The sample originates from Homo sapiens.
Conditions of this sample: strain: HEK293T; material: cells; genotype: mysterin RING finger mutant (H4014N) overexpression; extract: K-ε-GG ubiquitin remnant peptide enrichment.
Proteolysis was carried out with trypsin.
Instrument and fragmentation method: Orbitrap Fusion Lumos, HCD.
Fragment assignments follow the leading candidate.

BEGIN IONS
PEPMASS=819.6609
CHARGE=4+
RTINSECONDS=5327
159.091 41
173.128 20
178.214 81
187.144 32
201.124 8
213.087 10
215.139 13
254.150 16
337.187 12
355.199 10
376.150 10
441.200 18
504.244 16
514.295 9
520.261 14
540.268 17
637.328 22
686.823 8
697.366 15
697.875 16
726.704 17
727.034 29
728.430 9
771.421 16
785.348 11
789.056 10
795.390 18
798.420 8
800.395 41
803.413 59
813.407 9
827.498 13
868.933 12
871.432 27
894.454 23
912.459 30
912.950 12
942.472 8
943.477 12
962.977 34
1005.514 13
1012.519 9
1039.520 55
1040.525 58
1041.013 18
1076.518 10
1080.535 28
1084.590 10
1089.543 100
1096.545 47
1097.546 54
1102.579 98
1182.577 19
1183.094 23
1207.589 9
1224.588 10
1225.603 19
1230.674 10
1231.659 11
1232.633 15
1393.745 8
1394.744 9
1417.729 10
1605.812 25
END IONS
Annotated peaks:
771.421 y5
1005.514 y7 +SF
1102.579 y8 +P
1230.674 y9 +K
1393.745 y10 +Y
697.366 y10++
1605.812 y12 +PD
803.413 y12++
868.933 y13++ +M
962.977 y15++ +TS
1012.519 y16++ +V
1041.013 y17++ +G
1089.543 y18++ +P
726.704 y18+++
1182.577 y19++ +W
215.139 b2 +TL
813.407 b8
912.459 b9 +V
1084.590 y8-H2O
254.150 b3-H2O
355.199 b4-H2O
795.390 b8-H2O
894.454 b9-H2O
1080.535 b10-H2O
187.144 a2
173.128 int VT-CO
201.124 int VT
213.087 int PD
376.150 int PDY
441.200 int PDEV
504.244 int PDYK
540.268 int PDEVV
159.091 imm W
727.034 y18+++ M+1
1394.744 y10 M+1
Ranking:
- TLGTPDEVVWPGVTSMPDYKPSFPK[GG]WAR	99%
Molecular formula: C151H223N37O43S; Calculated mass: 3274.6121 Da; Precursor mass error: +0.7 ppm; Share of listed intensity explained: 56%; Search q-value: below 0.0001; Protein match: Cyclin-dependent kinase 2 (CDK2, P24941); Position in protein: 218-245; Stretches of unproven order: T1-L2, G3-V8, T14-S15, P17-D18, S22-F23, P24-R28